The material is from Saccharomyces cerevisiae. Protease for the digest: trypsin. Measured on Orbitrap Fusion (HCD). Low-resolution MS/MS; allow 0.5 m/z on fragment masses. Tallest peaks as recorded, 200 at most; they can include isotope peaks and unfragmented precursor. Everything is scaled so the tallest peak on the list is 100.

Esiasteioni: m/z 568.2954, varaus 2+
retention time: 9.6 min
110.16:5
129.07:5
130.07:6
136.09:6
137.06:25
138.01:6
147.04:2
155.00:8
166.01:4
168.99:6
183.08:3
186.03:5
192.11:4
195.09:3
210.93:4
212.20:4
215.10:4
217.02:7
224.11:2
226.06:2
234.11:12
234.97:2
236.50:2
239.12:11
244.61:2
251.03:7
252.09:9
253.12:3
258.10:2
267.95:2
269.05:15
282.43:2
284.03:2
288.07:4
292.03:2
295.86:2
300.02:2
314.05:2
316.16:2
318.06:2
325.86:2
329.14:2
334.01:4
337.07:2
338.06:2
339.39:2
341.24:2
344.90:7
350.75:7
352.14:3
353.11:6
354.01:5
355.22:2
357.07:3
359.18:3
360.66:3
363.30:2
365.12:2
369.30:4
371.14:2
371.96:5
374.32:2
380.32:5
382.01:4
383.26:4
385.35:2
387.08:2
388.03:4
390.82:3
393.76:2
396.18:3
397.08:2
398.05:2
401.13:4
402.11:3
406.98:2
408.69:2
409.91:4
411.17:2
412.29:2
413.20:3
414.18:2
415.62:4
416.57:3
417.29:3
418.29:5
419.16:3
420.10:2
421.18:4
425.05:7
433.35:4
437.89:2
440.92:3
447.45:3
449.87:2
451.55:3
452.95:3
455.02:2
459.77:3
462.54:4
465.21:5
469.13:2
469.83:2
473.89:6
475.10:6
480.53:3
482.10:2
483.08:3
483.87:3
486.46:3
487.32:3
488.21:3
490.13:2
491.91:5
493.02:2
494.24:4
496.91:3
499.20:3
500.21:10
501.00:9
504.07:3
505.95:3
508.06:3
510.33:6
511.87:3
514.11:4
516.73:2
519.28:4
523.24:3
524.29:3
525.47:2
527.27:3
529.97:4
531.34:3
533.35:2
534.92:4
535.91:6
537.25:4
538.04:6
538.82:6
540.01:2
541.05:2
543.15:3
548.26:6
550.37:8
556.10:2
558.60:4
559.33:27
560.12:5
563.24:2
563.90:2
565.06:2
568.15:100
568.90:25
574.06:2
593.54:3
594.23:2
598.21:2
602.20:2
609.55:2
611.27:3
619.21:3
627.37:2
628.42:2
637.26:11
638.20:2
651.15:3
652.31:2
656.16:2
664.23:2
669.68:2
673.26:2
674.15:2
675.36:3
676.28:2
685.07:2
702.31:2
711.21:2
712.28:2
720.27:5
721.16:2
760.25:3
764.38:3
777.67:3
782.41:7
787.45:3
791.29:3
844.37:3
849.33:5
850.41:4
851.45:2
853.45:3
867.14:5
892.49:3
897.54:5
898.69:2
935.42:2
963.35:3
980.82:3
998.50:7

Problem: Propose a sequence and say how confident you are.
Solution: {"HTDAIVTENK[Label:13C(6)15N(2)]": 0.99}

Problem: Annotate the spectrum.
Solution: 137.06: y1-H2O | 155.00: y1 | 239.12: b2 | 269.05: y2 | 406.98: b4-H2O | 425.05: b4 | 499.20: y4 | 500.21: y9 2+ | 559.33: precursor-H2O 2+ | 598.21: y5 | 637.26: b6 | 638.20: b6 isotope | 711.21: y6 | 782.41: y7 | 897.54: y8 | 898.69: y8 isotope | 998.50: y9

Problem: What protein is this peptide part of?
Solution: Gamma-glutamyl phosphate reductase (PRO2, P54885), residues 356 to 365.

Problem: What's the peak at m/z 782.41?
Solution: m/z 782.41 is labelled y7, which refers to the last 7 residues (AIVTENK), charge 1+.

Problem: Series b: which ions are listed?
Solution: b2, b4 and b6.

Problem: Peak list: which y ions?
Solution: y1, y2, y4, y5, y6, y7, y8 and y9.